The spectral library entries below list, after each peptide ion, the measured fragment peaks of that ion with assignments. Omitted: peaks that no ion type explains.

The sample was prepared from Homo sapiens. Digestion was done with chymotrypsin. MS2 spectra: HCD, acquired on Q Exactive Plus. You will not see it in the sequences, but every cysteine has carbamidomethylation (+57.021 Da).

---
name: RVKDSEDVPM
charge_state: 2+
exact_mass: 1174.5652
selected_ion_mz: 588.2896
mz_array: [102.055,150.058,203.065,217.082,247.111,358.190,384.271,406.699,415.703,499.297,715.371,812.386,813.376,830.398,901.473,912.437,929.467]
intensity_array: [13,14,21,13,999,30,15,22,64,40,62,34,30,484,90,16,378]
ion: ["imm. E","y1","internal DS","internal SE","y2","b6++","b3","b7-H2O++","b7++","b4","b6","b7-H2O","b7-NH3","b7","a8","b8-NH3","b8"]
Posterior probability: 0.85
Competing matches: RVKDTDDVPM, 0.05

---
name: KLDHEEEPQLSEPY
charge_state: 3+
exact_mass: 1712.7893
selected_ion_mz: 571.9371
mz_array: [101.071,102.055,110.072,136.076,182.081,198.123,199.071,217.081,226.118,242.150,279.133,339.202,441.201,489.730,544.751,545.249,553.758,601.293,610.300,623.313,644.812,653.815,709.331,709.830,718.335,816.378,863.383,881.398,1106.508]
intensity_array: [28,58,37,73,115,23,45,36,176,27,999,48,43,72,33,52,324,28,122,22,87,53,32,35,25,37,33,170,102]
ion: ["imm. Q","imm. E","imm. H","imm. Y","y1","internal PQ-CO","internal SE-H2O","internal SE","internal PQ","internal QL","y2","b3-H2O","b7++","b8++","b9-H2O++","b9-NH3++","b9++","b10-H2O++","b10++","b5","b11-H2O++","b11++","b12-H2O++","b12-NH3++","b12++","y7-NH3","b7-H2O","b7","b9"]
Posterior probability: 0.99

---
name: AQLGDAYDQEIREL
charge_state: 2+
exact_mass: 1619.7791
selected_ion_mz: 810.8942
mz_array: [101.071,136.075,172.108,183.076,200.103,242.149,286.139,313.186,357.177,417.245,467.224,468.207,485.235,530.328,659.365,711.352,766.376,770.404,787.429,902.457,1065.519,1136.556,1251.586,1290.595,1308.606,1421.688]
intensity_array: [51,254,40,275,999,34,74,105,50,200,40,71,35,136,100,43,39,45,203,276,316,257,134,35,532,416]
ion: ["imm. Q","imm. Y","a2","b2-NH3","b2","internal QL","internal LGD","b3","internal LGDA","y3","b5-H2O","b5-NH3","b5","y4","y5","y12++","y13-H2O++","y6-NH3","y6","y7","y8","y9","y10","y11-H2O","y11","y12"]
Posterior probability: 0.99